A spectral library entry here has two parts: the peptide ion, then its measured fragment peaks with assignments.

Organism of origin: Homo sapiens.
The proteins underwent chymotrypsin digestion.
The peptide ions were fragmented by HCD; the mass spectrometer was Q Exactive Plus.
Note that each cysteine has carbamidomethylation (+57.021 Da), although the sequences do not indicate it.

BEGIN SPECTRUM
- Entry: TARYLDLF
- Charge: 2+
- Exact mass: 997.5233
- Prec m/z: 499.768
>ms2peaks
101.071 : 102
103.054 : 221
120.081 : 7031 = imm F
129.102 : 242
131.049 : 152
136.075 : 198 = imm Y
145.097 : 429 = a2
149.059 : 164
166.086 : 5288 = y1
173.092 : 223 = b2
186.124 : 110
187.144 : 125
188.071 : 172
196.144 : 206
201.123 : 593 = internal-LD-28
205.097 : 136
224.139 : 205
229.118 : 272 = internal-LD
233.165 : 101
249.123 : 224
249.159 : 128
277.119 : 131
279.170 : 530 = y2
289.176 : 507
312.167 : 130 = b3-17
329.193 : 396 = b3
360.687 : 402 = b6(2+)
394.227 : 402
403.230 : 340
408.228 : 109 = b7-18(2+)
463.758 : 164
464.259 : 231 = a4
492.255 : 274 = b4
520.297 : 343
531.257 : 105
548.282 : 244 = internal-RYLD
557.303 : 159
577.345 : 286 = a5
605.340 : 446 = b5
619.319 : 386
622.366 : 235
648.383 : 338
676.340 : 180
681.404 : 136
702.359 : 100 = b6-18
703.349 : 107
720.366 : 10000 = b6
766.486 : 104
805.448 : 197
826.440 : 143 = y6
833.450 : 2131 = b7
END SPECTRUM
Assignment confidence: confident, 99%

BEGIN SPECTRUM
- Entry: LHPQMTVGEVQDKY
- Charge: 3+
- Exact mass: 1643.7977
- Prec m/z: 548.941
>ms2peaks
101.071 : 1063 = imm Q
102.055 : 1517 = imm E
104.053 : 1415 = imm M
110.072 : 3572 = imm H
120.081 : 2368
129.102 : 10000
131.118 : 1011
132.102 : 1984
136.076 : 3389 = imm Y
150.058 : 1283
156.077 : 739
159.077 : 983
165.055 : 1107
166.086 : 1433
171.113 : 915
173.129 : 1542
182.081 : 1853 = y1
183.113 : 909
187.072 : 1681
187.144 : 1355
199.181 : 1332
200.140 : 794
201.123 : 1044
210.025 : 1092
215.139 : 905
226.119 : 2351
228.135 : 856
244.129 : 1095
247.112 : 649
251.151 : 2441 = b2
283.176 : 1063
310.176 : 1041 = y2
345.674 : 1138 = b6-18(2+)
354.179 : 710
354.679 : 1113 = b6(2+)
357.160 : 858 = internal-PQM
425.204 : 1670 = y3
440.194 : 1267
448.764 : 1785
458.206 : 868 = internal-PQMT
476.262 : 1394 = b4
492.764 : 739
505.559 : 843
513.275 : 1082
521.302 : 893
529.278 : 801
536.236 : 1158 = y4-17
543.305 : 642
553.260 : 1392 = y4
607.300 : 1652 = b5
637.280 : 966
641.862 : 734
652.332 : 1111 = y5
653.327 : 694
665.338 : 774
685.900 : 2627
690.343 : 2166 = b6-18
708.347 : 1322 = b6
734.839 : 810
757.833 : 1277
766.829 : 1575
789.401 : 674 = b7-18
838.394 : 3362 = y7
993.478 : 811 = b9
END SPECTRUM
Assignment confidence: confident, 99%